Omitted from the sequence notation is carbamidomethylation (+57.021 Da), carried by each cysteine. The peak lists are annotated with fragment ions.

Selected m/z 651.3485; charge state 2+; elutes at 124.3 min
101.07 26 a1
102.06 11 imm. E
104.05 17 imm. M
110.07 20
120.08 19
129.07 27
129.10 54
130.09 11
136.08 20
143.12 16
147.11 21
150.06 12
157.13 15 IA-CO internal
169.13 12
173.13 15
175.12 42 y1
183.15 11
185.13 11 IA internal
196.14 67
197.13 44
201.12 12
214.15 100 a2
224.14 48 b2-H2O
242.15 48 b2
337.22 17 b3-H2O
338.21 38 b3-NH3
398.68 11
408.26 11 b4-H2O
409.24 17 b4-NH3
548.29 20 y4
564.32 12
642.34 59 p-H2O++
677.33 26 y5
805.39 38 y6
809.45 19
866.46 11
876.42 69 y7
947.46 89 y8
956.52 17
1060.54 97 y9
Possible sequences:
* QIIAAQEEMLR, 99%
Bond coverage: 7 of 10
From protein: Talin-1 (TLN1, Q9Y490)
Location: 2500-2510
Observed mass: 1300.682 Da
Order not fixed by the main ion series: Q1-I2, E8-L10

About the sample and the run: Organism(s): Homo sapiens. The sample: material: peripheral blood mononuclear cell nuclear extract; treatment: none (nuclear proteome); extract: nuclear extract, FASP digest; method: label-free, UPS2 spike-in. Frag. method: HCD.